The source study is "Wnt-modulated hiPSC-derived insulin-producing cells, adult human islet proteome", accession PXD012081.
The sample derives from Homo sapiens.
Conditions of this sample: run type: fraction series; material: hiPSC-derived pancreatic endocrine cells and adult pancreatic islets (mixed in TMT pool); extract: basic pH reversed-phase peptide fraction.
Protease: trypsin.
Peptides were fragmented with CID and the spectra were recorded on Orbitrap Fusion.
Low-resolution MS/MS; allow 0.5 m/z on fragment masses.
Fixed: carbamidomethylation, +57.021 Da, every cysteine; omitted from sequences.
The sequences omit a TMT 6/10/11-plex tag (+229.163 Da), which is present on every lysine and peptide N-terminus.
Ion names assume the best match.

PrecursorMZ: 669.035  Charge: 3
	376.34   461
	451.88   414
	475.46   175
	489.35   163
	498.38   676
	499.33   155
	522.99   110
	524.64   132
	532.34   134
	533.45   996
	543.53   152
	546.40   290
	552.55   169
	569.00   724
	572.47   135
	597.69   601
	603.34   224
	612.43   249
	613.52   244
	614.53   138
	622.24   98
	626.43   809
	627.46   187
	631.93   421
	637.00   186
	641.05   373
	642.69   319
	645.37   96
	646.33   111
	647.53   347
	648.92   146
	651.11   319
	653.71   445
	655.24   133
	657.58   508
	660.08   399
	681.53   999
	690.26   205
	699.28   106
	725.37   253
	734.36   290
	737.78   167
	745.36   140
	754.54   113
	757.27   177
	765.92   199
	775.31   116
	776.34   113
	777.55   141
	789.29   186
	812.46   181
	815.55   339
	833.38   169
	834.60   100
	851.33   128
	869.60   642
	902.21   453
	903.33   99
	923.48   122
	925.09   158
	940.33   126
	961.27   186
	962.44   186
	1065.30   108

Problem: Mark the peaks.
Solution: 498.38 y4 | 626.43 y5 | 725.37 y6 | 812.46 y7 | 869.60 y8 | 552.55 y10++ | 546.40 b3 | 789.29 b5 | 569.00 b8++ | 597.69 b9++ | 641.05 b10++ | 754.54 b12++ | 631.93 b10-H2O++ | 681.53 b11-H2O++ | 499.33 y4 M+1 | 627.46 y5 M+1

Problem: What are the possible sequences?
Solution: STQQDIYAGSVQPILR
ID confidence: 0.99

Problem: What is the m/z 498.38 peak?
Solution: The peak at m/z 498.38 comes from y4, that is, the last 4 residues (PILR), charge 1+.

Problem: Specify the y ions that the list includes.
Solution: y4, y5, y6, y7, y8 and y10.

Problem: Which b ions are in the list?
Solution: b3, b5, b8, b9, b10 and b12.

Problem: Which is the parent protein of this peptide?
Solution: Kinesin-like protein KIF22 (KIF22, Q14807), residues 98 to 113.